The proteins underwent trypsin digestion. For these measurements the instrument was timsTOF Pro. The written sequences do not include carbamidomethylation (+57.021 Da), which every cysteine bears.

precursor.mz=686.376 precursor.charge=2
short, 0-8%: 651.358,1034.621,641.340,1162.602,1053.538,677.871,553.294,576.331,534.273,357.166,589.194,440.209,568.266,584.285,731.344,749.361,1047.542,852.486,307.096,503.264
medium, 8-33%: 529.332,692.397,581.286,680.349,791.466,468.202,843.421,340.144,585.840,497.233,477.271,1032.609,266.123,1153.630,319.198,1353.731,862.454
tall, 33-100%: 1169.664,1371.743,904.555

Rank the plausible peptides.
AMHQIVYPITAK - 99%

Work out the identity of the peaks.
mz,ion
1169.664,y10
1371.743,prec
904.555,y8
529.332,y5
692.397,y6
581.286,b5
680.349,b6
791.466,y7
468.202,b4
843.421,b7
340.144,b3
1032.609,y9
266.123,internal-HQ
319.198,y3
677.871,prec-17^2+
553.294,a5
576.331,y10-18^2+
440.209,a4